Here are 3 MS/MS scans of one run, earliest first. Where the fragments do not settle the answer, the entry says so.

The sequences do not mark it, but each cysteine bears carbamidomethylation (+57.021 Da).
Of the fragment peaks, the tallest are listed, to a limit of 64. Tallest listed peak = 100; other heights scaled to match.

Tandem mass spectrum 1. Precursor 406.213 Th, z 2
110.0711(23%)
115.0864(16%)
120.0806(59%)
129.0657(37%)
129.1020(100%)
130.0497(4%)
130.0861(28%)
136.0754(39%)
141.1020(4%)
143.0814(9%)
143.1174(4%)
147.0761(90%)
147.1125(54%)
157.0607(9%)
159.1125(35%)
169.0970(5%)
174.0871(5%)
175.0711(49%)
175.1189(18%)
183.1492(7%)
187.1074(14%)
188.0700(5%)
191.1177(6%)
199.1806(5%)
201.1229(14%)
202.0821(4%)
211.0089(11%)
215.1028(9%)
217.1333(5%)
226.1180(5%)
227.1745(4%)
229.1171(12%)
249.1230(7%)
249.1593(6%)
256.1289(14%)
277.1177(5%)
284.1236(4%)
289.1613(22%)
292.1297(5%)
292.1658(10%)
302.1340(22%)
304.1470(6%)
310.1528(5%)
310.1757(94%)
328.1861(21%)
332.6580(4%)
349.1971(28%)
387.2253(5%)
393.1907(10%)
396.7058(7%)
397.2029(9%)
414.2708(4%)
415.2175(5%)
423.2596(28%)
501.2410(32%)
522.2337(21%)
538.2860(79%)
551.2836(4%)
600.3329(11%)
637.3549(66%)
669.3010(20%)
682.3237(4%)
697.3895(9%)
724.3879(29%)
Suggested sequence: SSVDIYK (confidence 98%)
Matched intensity: 65% | Cleavages seen: 6 of 6 | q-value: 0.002 | Stretches of unproven order: none
Fragment ions: 129.10 = y1-H2O, 130.09 = y1-NH3, 136.08 = imm. Y, 147.08 = a2, 147.11 = y1, 157.06 = b2-H2O, 159.11 = SV-CO internal, 169.10 = SV-H2O internal, 175.07 = b2, 187.11 = SV internal, 201.12 = DI-CO internal, 215.10 = VD internal, 229.12 = DI internal, 256.13 = b3-H2O, 284.12 = SVD-H2O internal, 292.17 = y2-H2O, 302.13 = SVD internal, 310.18 = y2, 328.19 = VDI internal, 397.20 = precursor-H2O++, 415.22 = SVDI internal, 423.26 = y3, 538.29 = y4, 637.35 = y5, 724.39 = y6

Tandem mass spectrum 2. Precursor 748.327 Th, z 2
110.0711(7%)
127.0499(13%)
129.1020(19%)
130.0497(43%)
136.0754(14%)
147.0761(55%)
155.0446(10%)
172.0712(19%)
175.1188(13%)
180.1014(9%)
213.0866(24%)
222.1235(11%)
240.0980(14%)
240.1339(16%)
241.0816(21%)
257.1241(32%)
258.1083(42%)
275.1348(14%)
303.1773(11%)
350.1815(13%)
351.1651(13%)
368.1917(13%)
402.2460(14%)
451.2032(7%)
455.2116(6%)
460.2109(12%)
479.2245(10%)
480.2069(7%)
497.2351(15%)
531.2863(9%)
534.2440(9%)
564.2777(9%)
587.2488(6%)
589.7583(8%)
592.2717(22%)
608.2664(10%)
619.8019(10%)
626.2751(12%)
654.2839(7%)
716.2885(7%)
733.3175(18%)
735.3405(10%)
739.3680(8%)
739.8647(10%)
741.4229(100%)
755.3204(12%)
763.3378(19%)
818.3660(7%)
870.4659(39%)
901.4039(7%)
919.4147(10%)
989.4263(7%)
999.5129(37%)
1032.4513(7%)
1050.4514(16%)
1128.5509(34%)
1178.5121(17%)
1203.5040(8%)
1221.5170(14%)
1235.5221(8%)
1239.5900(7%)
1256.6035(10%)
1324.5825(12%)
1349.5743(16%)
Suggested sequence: unidentified

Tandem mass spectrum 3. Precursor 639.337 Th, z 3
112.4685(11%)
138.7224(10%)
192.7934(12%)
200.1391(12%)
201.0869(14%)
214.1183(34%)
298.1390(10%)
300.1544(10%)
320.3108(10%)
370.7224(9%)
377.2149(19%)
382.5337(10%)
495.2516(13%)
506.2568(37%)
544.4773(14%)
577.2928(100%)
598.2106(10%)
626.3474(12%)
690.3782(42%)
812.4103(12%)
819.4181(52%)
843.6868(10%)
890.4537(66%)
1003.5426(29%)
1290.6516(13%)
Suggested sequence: unidentified

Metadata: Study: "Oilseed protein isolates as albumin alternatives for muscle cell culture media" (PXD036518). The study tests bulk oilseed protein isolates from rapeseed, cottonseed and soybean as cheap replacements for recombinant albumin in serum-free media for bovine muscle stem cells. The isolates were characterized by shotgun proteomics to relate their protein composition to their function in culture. Conditions of this sample: organism: Glycine max; material: soybean protein isolate; extract: alkaline extraction, acid precipitation, soluble at pH 7.2, ultrafiltration 3 kDa. Digestion was done with trypsin. Data were collected with HCD fragmentation on Orbitrap Exploris 480.